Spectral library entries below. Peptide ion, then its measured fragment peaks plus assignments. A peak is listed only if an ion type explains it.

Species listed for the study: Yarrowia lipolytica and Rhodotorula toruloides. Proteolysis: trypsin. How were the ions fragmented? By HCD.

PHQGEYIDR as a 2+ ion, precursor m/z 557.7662
110.070   1432 immonium H
136.075   236 immonium Y
175.118   1916 y1
207.123   1239 a2
217.107   192 b2-H2O
235.118   8800 b2
266.123   573 internal-HQ
273.118   174 y2-NH3
290.145   219 y2
363.176   1233 b3
403.229   185 y3
431.706   202 y7-H2O^2+
500.235   254 y8-H2O^2+
500.728   173 y8-NH3^2+
509.240   10000 y8^2+
548.761   1670 prec-H2O^2+
566.291   826 y4
695.331   308 y5
712.306   170 b6
752.356   5385 y6
825.387   142 b7
862.403   917 y7-H2O
863.387   2010 y7-NH3
880.413   9719 y7
940.415   582 b8
1017.471   894 y8
Assignment confidence: 0.99